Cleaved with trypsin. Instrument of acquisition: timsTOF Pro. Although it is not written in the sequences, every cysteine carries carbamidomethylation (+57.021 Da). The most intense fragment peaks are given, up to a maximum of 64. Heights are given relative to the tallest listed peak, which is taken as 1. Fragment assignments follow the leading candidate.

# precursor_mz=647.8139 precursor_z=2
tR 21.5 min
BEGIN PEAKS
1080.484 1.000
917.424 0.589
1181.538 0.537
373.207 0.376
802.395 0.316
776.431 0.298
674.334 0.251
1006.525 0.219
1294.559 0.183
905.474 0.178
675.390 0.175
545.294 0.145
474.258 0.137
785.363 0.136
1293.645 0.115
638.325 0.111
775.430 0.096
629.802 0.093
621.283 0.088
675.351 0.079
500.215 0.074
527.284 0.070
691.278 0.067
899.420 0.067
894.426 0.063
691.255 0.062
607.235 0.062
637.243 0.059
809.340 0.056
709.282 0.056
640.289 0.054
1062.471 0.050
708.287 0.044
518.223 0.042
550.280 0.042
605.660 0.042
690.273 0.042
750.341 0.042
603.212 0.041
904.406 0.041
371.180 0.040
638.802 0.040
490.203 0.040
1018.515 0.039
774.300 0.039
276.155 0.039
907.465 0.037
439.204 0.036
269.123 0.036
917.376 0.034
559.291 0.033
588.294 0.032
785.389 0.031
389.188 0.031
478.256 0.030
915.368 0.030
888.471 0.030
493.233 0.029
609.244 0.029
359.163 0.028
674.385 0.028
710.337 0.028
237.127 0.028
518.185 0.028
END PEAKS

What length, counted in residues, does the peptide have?
The peptide has 11 residues.

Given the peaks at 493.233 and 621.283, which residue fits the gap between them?
Delta = 128.050; match: glutamine (Q) (residue mass 128.059).

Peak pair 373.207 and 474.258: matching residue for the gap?
The distance between the peaks is 101.051, which fits the residue mass of threonine (T), 101.048.

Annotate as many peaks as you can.
276.16	y2
373.21	y3
474.26	y4
493.23	b4
527.28	y5-H2O
545.29	y5
621.28	b5
638.80	p-H2O^2+
674.33	y6
750.34	b6
785.36	y7-NH3
802.40	y7
899.42	y8-H2O
904.41	b8-H2O
917.42	y8
1062.47	y9-H2O
1080.48	y9
1181.54	y10

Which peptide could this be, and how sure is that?
ITYDQEATPEK - 0.99

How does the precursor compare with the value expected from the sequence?
From the calculated m/z, 647.8117, an error of +3.4 ppm follows.